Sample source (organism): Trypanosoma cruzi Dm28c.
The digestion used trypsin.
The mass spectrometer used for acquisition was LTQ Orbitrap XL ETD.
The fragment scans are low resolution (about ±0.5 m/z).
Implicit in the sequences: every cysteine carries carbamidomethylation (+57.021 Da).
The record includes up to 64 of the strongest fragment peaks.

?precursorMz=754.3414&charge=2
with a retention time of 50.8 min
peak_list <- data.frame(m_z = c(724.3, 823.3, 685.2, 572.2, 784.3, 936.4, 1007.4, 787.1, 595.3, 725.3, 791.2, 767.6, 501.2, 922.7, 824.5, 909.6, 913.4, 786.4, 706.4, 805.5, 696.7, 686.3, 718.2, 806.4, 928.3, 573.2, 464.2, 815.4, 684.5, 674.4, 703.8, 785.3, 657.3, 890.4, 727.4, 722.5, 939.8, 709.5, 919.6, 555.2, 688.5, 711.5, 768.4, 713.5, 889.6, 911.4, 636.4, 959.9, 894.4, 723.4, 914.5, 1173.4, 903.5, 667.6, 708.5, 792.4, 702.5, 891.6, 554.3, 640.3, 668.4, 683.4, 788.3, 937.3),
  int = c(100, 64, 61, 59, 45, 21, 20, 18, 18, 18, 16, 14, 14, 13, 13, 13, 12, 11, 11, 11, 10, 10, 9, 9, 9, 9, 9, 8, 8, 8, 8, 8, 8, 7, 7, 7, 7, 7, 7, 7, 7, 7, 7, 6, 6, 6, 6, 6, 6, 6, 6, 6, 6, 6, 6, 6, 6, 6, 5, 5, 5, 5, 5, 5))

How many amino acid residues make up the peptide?
Number of residues: 13.

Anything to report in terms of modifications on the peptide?
Reportable modification: yes; cyclisation to pyroglutamate on the N-terminus and oxidation on M2.

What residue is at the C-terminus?
That is lysine (K).

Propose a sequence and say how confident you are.
  [Gln->pyro-Glu]-QM[Oxidation]NQALVEMESTK, 99%

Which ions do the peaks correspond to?
464.2 y(4), 501.2 b(4), 554.3 b(5)-H2O, 555.2 b(5)-NH3, 572.2 b(5), 573.2 b(5) iso1, 595.3 y(5), 657.3 a(6), 685.2 b(6), 686.3 b(6) iso1, 724.3 y(6), 725.3 y(6) iso1, 784.3 b(7), 785.3 b(7) iso1, 823.3 y(7), 824.5 y(7) iso1, 913.4 b(8), 914.5 b(8) iso1, 936.4 y(8), 937.3 y(8) iso1, 1007.4 y(9), 1173.4 b(10)

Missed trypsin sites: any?
The peptide contains none.

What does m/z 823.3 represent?
The signal at m/z 823.3 is annotated y(7): the last 7 residues (VEMESTK), charge 1+.

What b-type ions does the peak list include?
b4, b5, b6, b7, b8 and b10.